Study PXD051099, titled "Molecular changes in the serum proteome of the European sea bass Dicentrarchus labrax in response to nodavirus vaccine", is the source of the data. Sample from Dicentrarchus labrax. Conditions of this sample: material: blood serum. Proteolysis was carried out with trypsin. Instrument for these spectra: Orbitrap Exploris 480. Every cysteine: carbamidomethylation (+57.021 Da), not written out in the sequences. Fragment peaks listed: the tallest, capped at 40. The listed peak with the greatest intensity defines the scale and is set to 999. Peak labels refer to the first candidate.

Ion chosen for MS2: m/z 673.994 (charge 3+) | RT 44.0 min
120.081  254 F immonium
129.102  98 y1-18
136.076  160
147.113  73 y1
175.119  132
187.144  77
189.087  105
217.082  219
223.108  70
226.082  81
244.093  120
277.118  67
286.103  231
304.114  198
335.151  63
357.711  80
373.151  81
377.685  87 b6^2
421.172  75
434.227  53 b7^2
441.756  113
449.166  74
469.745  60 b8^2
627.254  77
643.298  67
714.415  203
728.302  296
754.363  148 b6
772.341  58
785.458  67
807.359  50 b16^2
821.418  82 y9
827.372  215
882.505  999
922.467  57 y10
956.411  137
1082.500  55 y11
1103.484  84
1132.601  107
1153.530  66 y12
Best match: TPFRDHIACTGDGGGALFK
Estimated confidence: 0.90
Chemical formula: C88H134N26O27S
Explained intensity: 20%
Cleavages seen: 7 of 18
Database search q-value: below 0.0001
Source protein: C3/C5 convertase (LOC127363596, A0A8C4EH92)
Position in protein: 691-709
Species: Dicentrarchus labrax
Order not shown by the fragments: T1-H6, G11-A16, L17-F18
Probable second peptide in the scan: ENFEVTYECR, charge 2, m/z 673.79; its peaks: y1 175.119, b2 244.093, y2 335.151, y4 627.254, y5 728.302, y6 827.372, y7 956.411, y8 1103.484